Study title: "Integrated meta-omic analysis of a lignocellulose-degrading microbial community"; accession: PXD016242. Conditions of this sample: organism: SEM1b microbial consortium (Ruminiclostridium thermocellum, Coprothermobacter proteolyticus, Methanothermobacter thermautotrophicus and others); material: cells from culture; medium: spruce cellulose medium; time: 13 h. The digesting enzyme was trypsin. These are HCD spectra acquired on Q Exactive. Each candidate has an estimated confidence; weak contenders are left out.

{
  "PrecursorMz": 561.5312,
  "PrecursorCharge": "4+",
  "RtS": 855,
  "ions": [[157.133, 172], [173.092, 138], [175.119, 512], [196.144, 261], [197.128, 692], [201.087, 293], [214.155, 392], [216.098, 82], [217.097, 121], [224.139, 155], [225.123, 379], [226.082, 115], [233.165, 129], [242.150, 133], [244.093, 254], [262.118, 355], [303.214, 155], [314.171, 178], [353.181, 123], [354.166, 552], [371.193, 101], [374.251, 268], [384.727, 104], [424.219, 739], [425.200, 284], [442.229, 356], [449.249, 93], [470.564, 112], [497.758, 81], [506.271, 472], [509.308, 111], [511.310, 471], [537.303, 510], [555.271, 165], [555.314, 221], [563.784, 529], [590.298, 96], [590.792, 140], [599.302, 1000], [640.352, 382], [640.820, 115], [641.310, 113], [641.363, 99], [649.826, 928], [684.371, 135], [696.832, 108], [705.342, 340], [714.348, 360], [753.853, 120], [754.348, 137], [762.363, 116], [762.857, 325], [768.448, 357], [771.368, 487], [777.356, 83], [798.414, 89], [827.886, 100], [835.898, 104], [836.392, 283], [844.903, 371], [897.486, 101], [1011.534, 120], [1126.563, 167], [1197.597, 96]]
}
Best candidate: QIEAIFNETADNEKEHAKR
How sure: 0.99
Also possible: -
Mods: none
Elemental formula: C95H151N29O34
Intensity explained: 87%
Cleavages seen: 17 of 18
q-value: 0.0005
Precursor neutral mass: 2242.096 Da
Ions assigned: 173.092 -> int TA; 175.119 -> y(1); 201.087 -> int EA; 214.155 -> a(2); 216.098 -> int NE-CO; 224.139 -> b(2)-H2O; 225.123 -> b(2)-NH3; 226.082 -> int NE-H2O; 242.150 -> b(2); 244.093 -> int NE; 262.118 -> int FN; 303.214 -> y(2); 314.171 -> int IEA; 353.181 -> b(3)-H2O; 354.166 -> b(3)-NH3; 371.193 -> b(3); 374.251 -> y(3); 384.727 -> y(6)²⁺; 424.219 -> b(4)-H2O; 425.200 -> b(4)-NH3; 442.229 -> b(4); 449.249 -> y(7)²⁺; 497.758 -> y(8)-NH3²⁺; 506.271 -> y(8)²⁺; 511.310 -> y(4); 537.303 -> b(5)-H2O; 555.271 -> y(9)-NH3²⁺; 555.314 -> b(5); 563.784 -> y(9)²⁺; 590.298 -> y(10)-H2O²⁺; 590.792 -> y(10)-NH3²⁺; 599.302 -> y(10)²⁺; 640.352 -> y(5); 640.820 -> y(11)-H2O²⁺; 641.310 -> y(11)-NH3²⁺; 649.826 -> y(11)²⁺; 684.371 -> b(6)-H2O; 705.342 -> y(12)-H2O²⁺; 714.348 -> y(12)²⁺; 762.363 -> y(13)-H2O²⁺; 762.857 -> y(13)-NH3²⁺; 768.448 -> y(6); 771.368 -> y(13)²⁺; 798.414 -> b(7)-H2O; 835.898 -> y(14)-H2O²⁺; 836.392 -> y(14)-NH3²⁺; 844.903 -> y(14)²⁺; 897.486 -> y(7); 1011.534 -> y(8); 1126.563 -> y(9); 1197.597 -> y(10)